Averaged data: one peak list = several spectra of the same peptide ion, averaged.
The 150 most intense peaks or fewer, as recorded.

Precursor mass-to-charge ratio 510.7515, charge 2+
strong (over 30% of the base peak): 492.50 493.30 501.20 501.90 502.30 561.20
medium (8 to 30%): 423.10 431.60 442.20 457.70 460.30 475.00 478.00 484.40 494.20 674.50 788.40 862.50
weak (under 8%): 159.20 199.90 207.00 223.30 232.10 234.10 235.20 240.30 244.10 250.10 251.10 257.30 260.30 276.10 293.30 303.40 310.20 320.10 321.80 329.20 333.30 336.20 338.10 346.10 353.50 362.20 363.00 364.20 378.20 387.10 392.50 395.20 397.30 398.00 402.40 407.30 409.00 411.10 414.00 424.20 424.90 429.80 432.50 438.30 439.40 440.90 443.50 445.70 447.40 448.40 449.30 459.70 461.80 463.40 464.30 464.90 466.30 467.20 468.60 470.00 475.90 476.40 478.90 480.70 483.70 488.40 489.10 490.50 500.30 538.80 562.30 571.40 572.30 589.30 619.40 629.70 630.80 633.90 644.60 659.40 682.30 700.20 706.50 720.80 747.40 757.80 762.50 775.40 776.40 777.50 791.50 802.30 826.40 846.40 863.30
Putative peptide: SASTIEEQR
Certainty: very strong
Formula: C40H69N13O18
Bonds covered: 5 of 8
Source protein: Sister chromatid cohesion protein mis4 (mis4, Q09725)
Position in protein: 1052-1060
Species: Schizosaccharomyces pombe
Order not shown by the fragments: S1-A2, E6-Q8
Ion assignments: 501.90 = prec-H2O²⁺; 561.20 = y4; 862.50 = y7; 442.20 = b5-H2O; 674.50 = y5; 460.30 = b5; 775.40 = y6; 329.20 = b4-H2O; 159.20 = b2; 562.30 = y4 iso1; 846.40 = b8; 571.40 = b6-H2O; 776.40 = y6 iso1

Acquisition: Source organism: Schizosaccharomyces pombe. The spectra were recorded with CID fragmentation. Fragments were measured at unit resolution, so match them within 0.5 m/z.